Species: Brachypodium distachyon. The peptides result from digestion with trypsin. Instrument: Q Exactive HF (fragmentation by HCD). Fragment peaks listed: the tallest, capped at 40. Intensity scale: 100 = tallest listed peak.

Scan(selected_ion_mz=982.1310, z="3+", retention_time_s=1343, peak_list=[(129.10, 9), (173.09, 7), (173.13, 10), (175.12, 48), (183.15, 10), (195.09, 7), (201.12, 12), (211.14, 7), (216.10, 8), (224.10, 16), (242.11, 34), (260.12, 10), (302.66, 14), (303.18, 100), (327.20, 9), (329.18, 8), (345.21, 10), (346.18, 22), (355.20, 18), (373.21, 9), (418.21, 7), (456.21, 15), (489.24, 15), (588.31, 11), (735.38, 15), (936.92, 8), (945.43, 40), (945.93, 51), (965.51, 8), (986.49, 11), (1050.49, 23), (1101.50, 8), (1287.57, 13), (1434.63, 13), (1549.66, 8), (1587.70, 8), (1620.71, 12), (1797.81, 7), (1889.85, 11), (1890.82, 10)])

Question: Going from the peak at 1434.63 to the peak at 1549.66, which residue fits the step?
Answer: Delta = 115.03; match: aspartate (D) (residue mass 115.03).

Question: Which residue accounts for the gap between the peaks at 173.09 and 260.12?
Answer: The peaks are 87.03 apart, matching serine (S) with residue mass 87.03.

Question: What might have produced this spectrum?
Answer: ATSLQNTEPLPTAADFGEDNHFVADQR - 99%

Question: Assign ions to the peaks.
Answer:
b2 173.09
SL-CO internal 173.13
y1 175.12
PL-CO internal 183.15
SL internal 201.12
PL internal 211.14
NT internal 216.10
b3-H2O 242.11
b3 260.12
y2 303.18
SLQ internal 329.18
a4 345.21
b4-H2O 355.20
b4 373.21
y3 418.21
PTAAD internal 456.21
y4 489.24
y5 588.31
y6 735.38
y17-NH3^2+ 936.92
y17^2+ 945.43
y17^2+ isotope 945.93
y8 986.49
y19^2+ 1050.49
y9 1101.50
y11 1287.57
y12 1434.63
y13 1549.66
y14 1620.71
y17 1889.85

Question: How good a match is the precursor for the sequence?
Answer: The computed m/z is 982.1284; the error is therefore +2.6 ppm.

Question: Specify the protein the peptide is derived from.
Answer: Amine oxidase domain-containing protein (BRADI_3g20677v3, A0A0Q3I6A4), residues 191 to 217.

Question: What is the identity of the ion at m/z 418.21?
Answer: At m/z 418.21: y3, corresponding to the last 3 residues (DQR), charge 1+.

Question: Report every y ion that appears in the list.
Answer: y1, y2, y3, y4, y5, y6, y8, y9, y11, y12, y13, y14, y17 and y19.